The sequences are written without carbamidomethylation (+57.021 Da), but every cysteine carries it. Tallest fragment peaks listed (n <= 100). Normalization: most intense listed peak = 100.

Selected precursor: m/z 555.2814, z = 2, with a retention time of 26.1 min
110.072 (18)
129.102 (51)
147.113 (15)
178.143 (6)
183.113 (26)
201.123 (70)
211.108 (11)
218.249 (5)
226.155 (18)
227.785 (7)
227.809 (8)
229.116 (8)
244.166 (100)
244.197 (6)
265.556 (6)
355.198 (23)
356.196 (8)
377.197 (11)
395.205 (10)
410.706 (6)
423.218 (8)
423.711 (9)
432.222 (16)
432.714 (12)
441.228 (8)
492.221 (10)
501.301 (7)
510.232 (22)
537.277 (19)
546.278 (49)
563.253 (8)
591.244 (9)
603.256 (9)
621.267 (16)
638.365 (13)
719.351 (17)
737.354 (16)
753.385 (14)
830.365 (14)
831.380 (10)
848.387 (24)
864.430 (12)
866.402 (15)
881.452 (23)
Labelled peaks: {"147.113": "y1", "244.166": "y2", "501.301": "y4", "638.365": "y5", "753.385": "y6", "377.197": "y6^2", "881.452": "y7", "441.228": "y7^2", "229.116": "b2", "737.354": "b6", "866.402": "b7", "129.102": "y1-18", "226.155": "y2-18", "355.198": "y3-18", "864.430": "y7-17", "432.222": "y7-18^2", "432.714": "y7-17^2", "211.108": "b2-18", "591.244": "b5-18", "719.351": "b6-18", "848.387": "b7-18", "201.123": "a2", "546.278": "p-18^2", "395.205": "internal-HKE", "510.232": "internal-DHKE", "110.072": "Imm-H"}
Likeliest peptide: EVQDHKEPK
How sure: almost certain
Molecular formula: C47H76N14O17
Precursor mass error: -2.7 ppm
Share of listed intensity explained: 76%
Backbone bonds with an ion: 7 of 8
Protein match: Histone-lysine N-methyltransferase EHMT1 (Ehmt1, Q5DW34)
Taxon: Mus musculus
Precursor neutral mass: 1108.548 Da
Residues whose order the peaks leave open: E1-V2

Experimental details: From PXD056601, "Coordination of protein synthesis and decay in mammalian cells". Sample species: Mus musculus. Protein cleavage by trypsin. Tandem mass spectra were obtained on Orbitrap Exploris 480 by means of HCD fragmentation.